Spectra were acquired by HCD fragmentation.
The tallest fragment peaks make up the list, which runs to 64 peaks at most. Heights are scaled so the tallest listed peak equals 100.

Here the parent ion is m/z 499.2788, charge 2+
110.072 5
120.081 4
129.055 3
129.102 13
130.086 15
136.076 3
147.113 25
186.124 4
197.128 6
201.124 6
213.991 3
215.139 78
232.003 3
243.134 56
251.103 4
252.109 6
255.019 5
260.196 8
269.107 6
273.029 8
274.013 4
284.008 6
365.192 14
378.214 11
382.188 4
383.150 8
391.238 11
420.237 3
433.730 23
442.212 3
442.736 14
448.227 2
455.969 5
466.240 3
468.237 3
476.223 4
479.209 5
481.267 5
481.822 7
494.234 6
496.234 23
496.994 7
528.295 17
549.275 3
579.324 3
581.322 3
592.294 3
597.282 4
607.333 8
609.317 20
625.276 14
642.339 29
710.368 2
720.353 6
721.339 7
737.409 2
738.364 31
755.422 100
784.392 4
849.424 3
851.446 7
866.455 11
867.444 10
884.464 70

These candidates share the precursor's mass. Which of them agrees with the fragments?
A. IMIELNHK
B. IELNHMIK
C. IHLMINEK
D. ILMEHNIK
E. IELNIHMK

B, that is, IELNHMIK. Matched b and y ions by option: 4 for A, 12 for B, 4 for C, 6 for D and 9 for E.

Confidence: firm, 99%
Peak assignments: imm. H at 110.072, y1-H2O at 129.102, y1-NH3 at 130.086, y1 at 147.113, a2 at 215.139, b2 at 243.134, internal NH at 252.109, y2 at 260.196, internal HM at 269.107, internal LNH at 365.192, y6²⁺ at 378.214, internal HMI at 382.188, internal NHM at 383.150, y3 at 391.238, y7-H2O²⁺ at 433.730, y7²⁺ at 442.736, internal ELNH at 494.234, internal LNHM at 496.234, y4 at 528.295, y5 at 642.339, a6 at 710.368, b6-H2O at 720.353, b6-NH3 at 721.339, b6 at 738.364, y6 at 755.422, b7 at 851.446, y7-H2O at 866.455, y7-NH3 at 867.444, y7 at 884.464